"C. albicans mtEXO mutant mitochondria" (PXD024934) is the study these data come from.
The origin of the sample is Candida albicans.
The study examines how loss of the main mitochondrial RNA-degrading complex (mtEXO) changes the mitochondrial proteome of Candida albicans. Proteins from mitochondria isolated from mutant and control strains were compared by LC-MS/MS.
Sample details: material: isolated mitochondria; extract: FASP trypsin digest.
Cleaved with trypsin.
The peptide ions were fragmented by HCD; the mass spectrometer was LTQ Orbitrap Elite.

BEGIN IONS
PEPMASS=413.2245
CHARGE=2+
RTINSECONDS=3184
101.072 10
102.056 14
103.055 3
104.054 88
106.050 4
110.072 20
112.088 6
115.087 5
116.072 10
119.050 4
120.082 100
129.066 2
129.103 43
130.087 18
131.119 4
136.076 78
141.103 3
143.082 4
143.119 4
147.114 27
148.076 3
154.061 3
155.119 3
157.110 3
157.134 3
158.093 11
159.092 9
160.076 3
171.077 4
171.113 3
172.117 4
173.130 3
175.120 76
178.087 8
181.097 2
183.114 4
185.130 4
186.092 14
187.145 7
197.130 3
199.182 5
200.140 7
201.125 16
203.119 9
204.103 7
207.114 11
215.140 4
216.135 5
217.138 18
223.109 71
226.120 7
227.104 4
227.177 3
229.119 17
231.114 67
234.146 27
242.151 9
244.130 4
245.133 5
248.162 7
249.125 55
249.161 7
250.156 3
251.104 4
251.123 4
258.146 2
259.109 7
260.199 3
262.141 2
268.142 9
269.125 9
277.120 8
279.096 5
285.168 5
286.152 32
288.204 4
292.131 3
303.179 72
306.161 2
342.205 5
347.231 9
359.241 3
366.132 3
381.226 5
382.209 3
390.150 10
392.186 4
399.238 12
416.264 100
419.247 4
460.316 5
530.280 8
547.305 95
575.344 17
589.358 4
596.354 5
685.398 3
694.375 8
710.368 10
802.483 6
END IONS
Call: SYDLLSK (high)
Molecular formula: C37H60N8O13
Calculated monoisotopic mass: 824.4280 Da
Precursor mass error: +7.8 ppm
Explained intensity: 21%
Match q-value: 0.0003
Taxon: Candida albicans
Stretches of unproven order: S1-Y2
Interpreted peaks:
- immonium Y, 136.08
- a2, 223.11
- y1-H2O, 129.10
- y1, 147.11
- y2, 234.15
- y1-NH3, 130.09
- y5, 575.34
- y3, 347.23
- y4, 460.32
- y2-H2O, 216.14
- b2, 251.10
- b3, 366.13